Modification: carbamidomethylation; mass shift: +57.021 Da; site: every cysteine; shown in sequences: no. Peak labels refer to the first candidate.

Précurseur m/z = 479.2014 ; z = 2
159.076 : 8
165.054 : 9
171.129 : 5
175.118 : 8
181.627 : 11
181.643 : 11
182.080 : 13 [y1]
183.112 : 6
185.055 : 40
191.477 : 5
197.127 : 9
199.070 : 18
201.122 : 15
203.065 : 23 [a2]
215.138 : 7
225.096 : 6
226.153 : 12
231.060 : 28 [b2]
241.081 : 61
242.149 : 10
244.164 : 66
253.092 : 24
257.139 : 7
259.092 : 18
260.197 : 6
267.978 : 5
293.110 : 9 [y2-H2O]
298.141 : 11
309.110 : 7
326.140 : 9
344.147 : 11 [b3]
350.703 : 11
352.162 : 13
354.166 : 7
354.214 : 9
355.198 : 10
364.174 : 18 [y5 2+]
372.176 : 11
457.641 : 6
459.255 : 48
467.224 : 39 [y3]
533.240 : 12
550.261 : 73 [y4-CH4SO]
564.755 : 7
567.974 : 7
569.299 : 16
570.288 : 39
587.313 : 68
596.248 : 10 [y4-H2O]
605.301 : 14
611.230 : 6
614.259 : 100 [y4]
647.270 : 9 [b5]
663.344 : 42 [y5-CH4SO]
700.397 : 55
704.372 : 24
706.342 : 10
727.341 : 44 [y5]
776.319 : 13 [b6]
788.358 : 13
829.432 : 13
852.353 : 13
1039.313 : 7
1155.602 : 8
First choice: DDIM(ox)REY
Probability: 0.98
Elemental formula: C39H60N10O16S | Explained intensity: 35% | Cleavages seen: 5 of 6 | From protein: V-type proton ATPase subunit E (VMA4, P22203) | Measured neutral mass: 956.388 Da

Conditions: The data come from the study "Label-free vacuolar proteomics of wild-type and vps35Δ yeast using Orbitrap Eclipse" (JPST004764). The origin of the sample is Saccharomyces cerevisiae. Sample conditions: strain: BY4741; material: isolated vacuoles; genotype: wild type; time: stationary phase. Protease used: trypsin. Instrument: Orbitrap Eclipse; fragmentation: HCD.